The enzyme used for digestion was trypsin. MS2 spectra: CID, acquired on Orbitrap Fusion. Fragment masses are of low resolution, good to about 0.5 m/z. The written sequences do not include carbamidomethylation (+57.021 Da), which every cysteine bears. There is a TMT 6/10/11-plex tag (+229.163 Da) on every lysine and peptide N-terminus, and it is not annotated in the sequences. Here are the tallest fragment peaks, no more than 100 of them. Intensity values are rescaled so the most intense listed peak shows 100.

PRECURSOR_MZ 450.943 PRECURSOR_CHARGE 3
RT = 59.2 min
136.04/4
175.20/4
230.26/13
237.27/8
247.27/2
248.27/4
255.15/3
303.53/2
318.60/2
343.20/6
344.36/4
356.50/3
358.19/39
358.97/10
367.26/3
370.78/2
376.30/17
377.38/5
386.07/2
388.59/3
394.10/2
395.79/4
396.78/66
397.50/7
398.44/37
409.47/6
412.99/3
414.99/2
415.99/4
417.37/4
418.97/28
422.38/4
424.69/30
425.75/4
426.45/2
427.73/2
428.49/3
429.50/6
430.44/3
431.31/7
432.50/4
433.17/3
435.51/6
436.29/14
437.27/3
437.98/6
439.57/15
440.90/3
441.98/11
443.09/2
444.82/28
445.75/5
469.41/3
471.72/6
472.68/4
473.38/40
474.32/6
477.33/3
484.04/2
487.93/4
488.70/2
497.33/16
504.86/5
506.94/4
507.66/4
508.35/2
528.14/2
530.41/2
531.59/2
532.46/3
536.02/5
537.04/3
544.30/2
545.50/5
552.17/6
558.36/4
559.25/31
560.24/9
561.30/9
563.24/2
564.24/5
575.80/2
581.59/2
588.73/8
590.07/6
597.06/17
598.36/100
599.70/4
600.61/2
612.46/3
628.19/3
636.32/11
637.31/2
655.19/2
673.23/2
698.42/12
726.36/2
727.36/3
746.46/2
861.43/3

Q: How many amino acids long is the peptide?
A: The peptide is 7 residues long.

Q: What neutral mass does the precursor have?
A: In daltons, 1349.807, from (m/z − 1.00728) × 3.

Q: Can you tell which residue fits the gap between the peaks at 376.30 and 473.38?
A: The match is proline (P): gap 97.08, residue mass 97.05.

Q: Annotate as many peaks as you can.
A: 376.30 y1, 473.38 y2, 636.32 y3, 396.78 y4^2, 343.20 b1, 559.25 b3, 439.57 b5^2, 698.42 b4-NH3, 358.19 b4^2 or y1-H2O, 136.04 imm(Y), 377.38 y1 isotope, 474.32 y2 isotope, 560.24 b3 isotope, 637.31 y3 isotope

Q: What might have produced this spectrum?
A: LTDRYPK
How sure: probable, 90%
Other contenders: n/a

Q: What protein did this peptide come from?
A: Tubulin gamma chain (PAPYR_7514, A0ABQ8UFI4), residues 157 to 163.

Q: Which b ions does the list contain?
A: b1, b3 and b5.